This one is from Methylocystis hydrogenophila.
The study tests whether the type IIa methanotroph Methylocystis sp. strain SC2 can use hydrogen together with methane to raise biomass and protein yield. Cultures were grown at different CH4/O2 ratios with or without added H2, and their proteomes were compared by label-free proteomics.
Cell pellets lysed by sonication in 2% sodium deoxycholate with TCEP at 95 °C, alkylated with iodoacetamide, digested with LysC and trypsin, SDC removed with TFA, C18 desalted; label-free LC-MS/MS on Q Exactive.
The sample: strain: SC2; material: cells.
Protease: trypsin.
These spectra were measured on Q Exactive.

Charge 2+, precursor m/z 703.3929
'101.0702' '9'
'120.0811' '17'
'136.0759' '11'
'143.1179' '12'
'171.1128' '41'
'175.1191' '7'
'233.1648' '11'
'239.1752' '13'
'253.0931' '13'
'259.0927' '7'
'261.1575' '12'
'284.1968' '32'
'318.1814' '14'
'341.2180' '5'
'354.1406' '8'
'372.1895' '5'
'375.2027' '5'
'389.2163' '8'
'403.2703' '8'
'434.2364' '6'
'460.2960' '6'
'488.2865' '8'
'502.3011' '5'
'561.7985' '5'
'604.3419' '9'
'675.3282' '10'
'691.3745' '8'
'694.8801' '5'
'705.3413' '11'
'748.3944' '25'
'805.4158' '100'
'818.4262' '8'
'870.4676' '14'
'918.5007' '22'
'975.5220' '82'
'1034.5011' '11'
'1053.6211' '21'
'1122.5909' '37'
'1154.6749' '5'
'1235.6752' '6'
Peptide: VALFGLGGSGLSTAR (confidence 99%)
Molecular formula: C62H104N18O19; Calculated monoisotopic mass: 1404.7725 Da; Precursor mass error: -0.9 ppm; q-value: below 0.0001; From protein: UDP-N-acetylmuramoylalanine--D-glutamate ligase (murD, A0ABX6EP50); Residues: 12-26; Order not shown by the fragments: V1-A2, G10-L11, S12-A14
Peaks accounted for: immonium F at 120.0811, a2 at 143.1179, b2 at 171.1128, y1 at 175.1191, LF-CO internal at 233.1648, LF internal at 261.1575, b3 at 284.1968, LFG internal at 318.1814, FGLG internal at 375.2027, ALFG internal at 389.2163, y4 at 434.2364, b5 at 488.2865, y12^2 at 561.7985, y6 at 604.3419, y7 at 691.3745, parent-NH3^2 at 694.8801, y8 at 748.3944, y9 at 805.4158, y10 at 918.5007, y11 at 975.5220, y12 at 1122.5909, y13 at 1235.6752